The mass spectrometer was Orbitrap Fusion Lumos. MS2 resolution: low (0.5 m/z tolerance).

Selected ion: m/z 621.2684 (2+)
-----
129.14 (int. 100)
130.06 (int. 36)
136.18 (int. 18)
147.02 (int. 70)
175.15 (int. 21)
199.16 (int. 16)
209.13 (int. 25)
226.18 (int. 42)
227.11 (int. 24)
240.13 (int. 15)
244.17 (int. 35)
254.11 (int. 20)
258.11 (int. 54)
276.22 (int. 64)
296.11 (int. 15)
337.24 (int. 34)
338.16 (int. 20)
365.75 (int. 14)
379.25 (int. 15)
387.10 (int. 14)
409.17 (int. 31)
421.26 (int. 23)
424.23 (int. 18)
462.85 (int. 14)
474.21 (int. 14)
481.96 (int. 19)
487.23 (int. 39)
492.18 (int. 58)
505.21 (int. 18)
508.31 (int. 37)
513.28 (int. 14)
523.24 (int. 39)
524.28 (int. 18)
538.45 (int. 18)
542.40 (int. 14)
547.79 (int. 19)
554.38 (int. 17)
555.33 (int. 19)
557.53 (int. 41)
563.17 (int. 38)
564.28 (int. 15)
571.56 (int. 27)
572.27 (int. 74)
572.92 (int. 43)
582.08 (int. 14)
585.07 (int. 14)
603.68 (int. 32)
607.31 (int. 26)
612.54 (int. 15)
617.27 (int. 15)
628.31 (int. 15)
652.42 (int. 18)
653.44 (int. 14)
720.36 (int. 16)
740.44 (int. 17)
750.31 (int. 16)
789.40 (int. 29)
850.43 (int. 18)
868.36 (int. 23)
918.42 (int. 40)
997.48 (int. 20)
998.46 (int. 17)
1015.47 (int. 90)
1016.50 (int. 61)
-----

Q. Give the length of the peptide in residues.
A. The peptide has 10 residues.

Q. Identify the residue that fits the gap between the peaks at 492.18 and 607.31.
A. Peak-to-peak difference 115.13; matches aspartate (D), residue mass 115.03.

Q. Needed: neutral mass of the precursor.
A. The calculation (m/z − 1.00728) × 2 returns 1240.522 Da.

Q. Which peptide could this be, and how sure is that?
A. KPES[Phospho]IDSEEK (strong)

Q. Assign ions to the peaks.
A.
- y1, 147.02
- y2, 276.22
- y4, 492.18
- y5, 607.31
- y6, 720.36
- y9^2, 557.53
- b2, 226.18
- b6, 750.31
- y1-18, 129.14
- y4-18, 474.21
- y7-98, 789.40
- y8-98, 918.42
- y9-98, 1015.47
- b2-17, 209.13
- b3-18, 337.24
- b4-98, 424.23
- b4-17, 505.21
- b5-18, 617.27
- b6-98, 652.42
- b8-98, 868.36
- b9-98, 997.48
- parent-98^2, 572.27
- parent-18^2, 612.54

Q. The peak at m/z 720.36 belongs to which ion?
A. m/z 720.36 is assigned as y6, that is, the last 6 residues (IDSEEK), charge 1+.

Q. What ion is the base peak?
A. The signal at m/z 129.14 is annotated y1-18: the last residue (K), charge 1+ after loss of water.

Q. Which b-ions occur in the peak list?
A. b2 and b6.

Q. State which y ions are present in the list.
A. y1, y2, y4, y5, y6 and y9.